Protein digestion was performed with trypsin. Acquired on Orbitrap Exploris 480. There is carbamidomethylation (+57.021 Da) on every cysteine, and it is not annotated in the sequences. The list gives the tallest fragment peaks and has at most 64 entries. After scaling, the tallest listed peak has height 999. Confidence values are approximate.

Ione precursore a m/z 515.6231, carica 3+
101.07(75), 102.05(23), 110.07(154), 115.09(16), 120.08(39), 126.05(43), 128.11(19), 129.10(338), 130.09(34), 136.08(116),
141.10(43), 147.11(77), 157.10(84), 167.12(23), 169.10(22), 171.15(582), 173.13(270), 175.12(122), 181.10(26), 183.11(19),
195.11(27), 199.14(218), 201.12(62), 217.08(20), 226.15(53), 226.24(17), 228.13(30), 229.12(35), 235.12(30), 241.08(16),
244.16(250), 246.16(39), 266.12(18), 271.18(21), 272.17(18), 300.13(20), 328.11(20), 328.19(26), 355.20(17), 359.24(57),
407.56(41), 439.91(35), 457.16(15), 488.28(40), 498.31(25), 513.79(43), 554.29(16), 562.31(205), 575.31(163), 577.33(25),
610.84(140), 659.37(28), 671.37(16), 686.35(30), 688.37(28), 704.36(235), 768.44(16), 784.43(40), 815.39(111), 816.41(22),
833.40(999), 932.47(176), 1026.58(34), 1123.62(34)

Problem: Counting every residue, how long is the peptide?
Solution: 15 residues long.

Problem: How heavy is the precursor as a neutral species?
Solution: 1543.847 Da, i.e. (m/z − 1.00728) × 3.

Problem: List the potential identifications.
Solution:
1) GVAPPPPLQNSSKPR: 99%

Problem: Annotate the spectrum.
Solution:
Imm-Q 101.07
a2 129.10
b2 157.10
y1 175.12
b3 228.13
y2 272.17
y12 3+ 439.91
y9 2+ 513.79
y10 2+ 562.31
y11 2+ 610.84
y12 2+ 659.37
y6 688.37
y9 1026.58
y10 1123.62
Looks chimeric with: VVEESELAR (2+), giving b2 199.14, y2 246.16, b3 328.19, y3 359.24, y4 488.28, y5 575.31, y6 704.36, y7 833.40, y8 932.47